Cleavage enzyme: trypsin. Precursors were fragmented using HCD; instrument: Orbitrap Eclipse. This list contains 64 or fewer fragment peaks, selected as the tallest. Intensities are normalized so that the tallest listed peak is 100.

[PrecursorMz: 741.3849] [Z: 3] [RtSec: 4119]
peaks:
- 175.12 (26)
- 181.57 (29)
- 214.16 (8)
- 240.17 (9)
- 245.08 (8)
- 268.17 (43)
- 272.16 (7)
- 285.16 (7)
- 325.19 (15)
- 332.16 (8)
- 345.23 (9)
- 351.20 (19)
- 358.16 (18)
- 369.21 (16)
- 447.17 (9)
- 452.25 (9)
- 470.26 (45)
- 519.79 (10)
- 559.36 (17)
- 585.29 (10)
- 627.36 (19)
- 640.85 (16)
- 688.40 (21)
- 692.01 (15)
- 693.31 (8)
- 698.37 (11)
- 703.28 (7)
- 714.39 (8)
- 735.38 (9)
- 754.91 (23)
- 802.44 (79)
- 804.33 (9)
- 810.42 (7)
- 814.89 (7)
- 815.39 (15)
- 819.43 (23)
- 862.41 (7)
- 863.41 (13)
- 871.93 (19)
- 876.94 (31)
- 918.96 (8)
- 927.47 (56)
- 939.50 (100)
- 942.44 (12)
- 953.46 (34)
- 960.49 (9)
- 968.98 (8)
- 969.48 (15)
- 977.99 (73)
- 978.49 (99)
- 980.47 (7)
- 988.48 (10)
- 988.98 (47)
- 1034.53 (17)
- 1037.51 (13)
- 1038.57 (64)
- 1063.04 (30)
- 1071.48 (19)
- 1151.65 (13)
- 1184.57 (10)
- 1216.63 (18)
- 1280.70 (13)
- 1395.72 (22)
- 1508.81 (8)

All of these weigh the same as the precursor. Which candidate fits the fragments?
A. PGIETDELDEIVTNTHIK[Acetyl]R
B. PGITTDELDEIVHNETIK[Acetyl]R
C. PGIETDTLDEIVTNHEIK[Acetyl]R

Option B, PGITTDELDEIVHNETIK[Acetyl]R.

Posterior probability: 0.99
Fragment assignments: 175.12 -> y1, 345.23 -> y2, 559.36 -> y4, 688.40 -> y5, 802.44 -> y6, 939.50 -> y7, 1038.57 -> y8, 519.79 -> y8²⁺, 1151.65 -> y9, 1280.70 -> y10, 640.85 -> y10²⁺, 1395.72 -> y11, 698.37 -> y11²⁺, 1508.81 -> y12, 754.91 -> y12²⁺, 819.43 -> y13²⁺, 876.94 -> y14²⁺, 927.47 -> y15²⁺, 977.99 -> y16²⁺, 1034.53 -> y17²⁺, 1063.04 -> y18²⁺, 268.17 -> b3, 369.21 -> b4, 585.29 -> b6, 942.44 -> b9, 1071.48 -> b10, 1184.57 -> b11, 810.42 -> y13-H2O²⁺, 918.96 -> y15-NH3²⁺, 968.98 -> y16-H2O²⁺, 969.48 -> y16-NH3²⁺, 351.20 -> b4-H2O, 452.25 -> b5-H2O, 240.17 -> a3, 735.38 -> precursor-H2O³⁺, 245.08 -> internal-DE, 272.16 -> internal-GIT, 358.16 -> internal-DEL, 447.17 -> internal-TTDE, 978.49 -> y16²⁺+i